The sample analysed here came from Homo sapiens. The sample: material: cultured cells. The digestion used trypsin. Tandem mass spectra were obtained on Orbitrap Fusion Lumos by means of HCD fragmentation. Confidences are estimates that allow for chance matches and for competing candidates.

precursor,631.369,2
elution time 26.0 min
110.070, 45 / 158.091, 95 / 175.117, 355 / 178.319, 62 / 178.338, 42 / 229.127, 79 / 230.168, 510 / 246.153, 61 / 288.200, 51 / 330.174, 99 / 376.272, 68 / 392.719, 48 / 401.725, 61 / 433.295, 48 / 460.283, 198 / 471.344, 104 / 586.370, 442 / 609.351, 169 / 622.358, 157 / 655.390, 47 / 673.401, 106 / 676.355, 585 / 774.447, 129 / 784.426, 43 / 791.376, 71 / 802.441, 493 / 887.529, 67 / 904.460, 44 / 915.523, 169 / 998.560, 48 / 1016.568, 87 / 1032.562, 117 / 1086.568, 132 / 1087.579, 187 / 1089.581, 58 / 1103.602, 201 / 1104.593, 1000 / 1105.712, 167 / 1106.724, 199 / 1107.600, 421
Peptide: (+229.16)-KLDSELTAR [0.95]
Formula: C51[13C]4H97N14[15N]O18; Calculated mass: 1260.7241 Da; Matched intensity: 58%; Backbone bonds with an ion: 8 of 8; Organism: Homo sapiens; Observed mass: 1260.723 Da
Fragment ions: 158.091 (y1-NH3), 175.117 (y1), 229.127 (y2-NH3), 230.168 (tag ion), 246.153 (y2), 330.174 (y3-NH3), 392.719 (b5-H2O²⁺), 401.725 (b5²⁺), 460.283 (y4), 471.344 (b2), 586.370 (b3), 622.358 (prec-H2O²⁺), 655.390 (b4-H2O), 673.401 (b4), 676.355 (y6), 774.447 (a5), 784.426 (b5-H2O), 791.376 (y7), 802.441 (b5), 887.529 (a6), 904.460 (y8), 915.523 (b6), 998.560 (b7-H2O), 1016.568 (b7)